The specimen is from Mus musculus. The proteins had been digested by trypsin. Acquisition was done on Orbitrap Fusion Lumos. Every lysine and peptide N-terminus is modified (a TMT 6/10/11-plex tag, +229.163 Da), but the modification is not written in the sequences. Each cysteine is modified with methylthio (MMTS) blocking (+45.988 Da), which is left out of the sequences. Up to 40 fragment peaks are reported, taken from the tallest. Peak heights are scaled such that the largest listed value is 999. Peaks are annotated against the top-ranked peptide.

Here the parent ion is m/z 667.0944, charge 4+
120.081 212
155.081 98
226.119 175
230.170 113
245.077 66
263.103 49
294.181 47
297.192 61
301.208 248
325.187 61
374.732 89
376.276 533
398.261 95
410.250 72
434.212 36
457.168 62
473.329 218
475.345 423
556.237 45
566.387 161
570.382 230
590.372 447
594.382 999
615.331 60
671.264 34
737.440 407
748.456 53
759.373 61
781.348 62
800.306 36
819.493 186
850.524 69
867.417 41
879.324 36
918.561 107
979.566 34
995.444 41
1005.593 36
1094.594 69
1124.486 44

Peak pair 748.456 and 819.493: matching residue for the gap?
The two peaks differ by 71.037; this matches alanine (A), residue mass 71.037.

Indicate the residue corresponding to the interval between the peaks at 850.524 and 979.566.
Gap: 129.042 | Match: glutamate (E) | Residue mass: 129.043

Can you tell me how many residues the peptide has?
The peptide is 22 residues long.

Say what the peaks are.
mz,ion
376.276,y1 +K
475.345,y2 +V
590.372,y3 +D
737.440,y4 +F
850.524,y5 +L
979.566,y6 +E
1094.594,y7 +D
301.208,b1 +A
398.261,b2 +P
594.382,b4 +PV
748.456,b6 +PG
819.493,b7 +A
918.561,b8 +V
1005.593,b9 +S
566.387,a4
155.081,internal PG
226.119,internal PGA
245.077,internal DE
263.103,internal FD
294.181,internal PPV
325.187,internal VPGA
120.081,imm. F
230.170,tag ion

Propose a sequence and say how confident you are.
APPVPGAVSGGS(ph)GEVDELFDVK (prob. 90%) or APPVPGAVS(ph)GGSGEVDELFDVK (prob. 10%)
Same sequence; the site is what is uncertain.

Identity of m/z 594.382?
Ion b4 is the peak at m/z 594.382: the first 4 residues (APPV), charge 1+.

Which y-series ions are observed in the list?
y1, y2, y3, y4, y5, y6 and y7.